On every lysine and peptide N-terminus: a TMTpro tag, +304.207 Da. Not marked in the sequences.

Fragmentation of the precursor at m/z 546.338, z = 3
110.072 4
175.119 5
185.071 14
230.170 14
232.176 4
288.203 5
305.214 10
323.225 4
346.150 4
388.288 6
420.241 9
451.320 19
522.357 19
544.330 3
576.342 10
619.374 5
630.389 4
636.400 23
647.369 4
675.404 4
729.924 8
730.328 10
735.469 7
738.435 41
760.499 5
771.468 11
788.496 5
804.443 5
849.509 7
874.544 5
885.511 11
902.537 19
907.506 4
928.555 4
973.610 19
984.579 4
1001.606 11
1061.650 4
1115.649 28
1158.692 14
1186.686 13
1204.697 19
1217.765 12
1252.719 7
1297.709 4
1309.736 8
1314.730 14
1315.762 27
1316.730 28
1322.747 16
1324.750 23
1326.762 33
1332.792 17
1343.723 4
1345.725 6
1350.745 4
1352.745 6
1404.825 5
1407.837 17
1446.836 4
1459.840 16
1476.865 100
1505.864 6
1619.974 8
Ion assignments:
m/z 451.320: y1 +K
m/z 522.357: y2 +A
m/z 636.400: y3 +N
m/z 735.469: y4 +V
m/z 849.509: y5 +N
m/z 1217.765: y8 +RVI
m/z 420.241: b1 +D
m/z 576.342: b2 +R
m/z 675.404: b3 +V
m/z 788.496: b4 +I
m/z 902.537: b5 +N
m/z 1001.606: b6 +V
m/z 1115.649: b7 +N
m/z 1186.686: b8 +A
m/z 619.374: y3-NH3
m/z 771.468: b4-NH3
m/z 885.511: b5-NH3
m/z 984.579: b6-NH3
m/z 760.499: a4
m/z 874.544: a5
m/z 973.610: a6
m/z 1158.692: a8
m/z 305.214: cleaved tag
Sequence: DRVINVNAK 99%
PTMs: only the fixed ones | Monoisotopic mass: 1635.9917 Da | Matched intensity: 34% | Bond coverage: 8 of 8 | Termini: one end was not made by the enzyme | Stretches of unproven order: none

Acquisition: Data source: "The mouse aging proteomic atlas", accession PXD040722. Species sampled: Mus musculus. Digestion: trypsin. Which instrument? Orbitrap Fusion Lumos.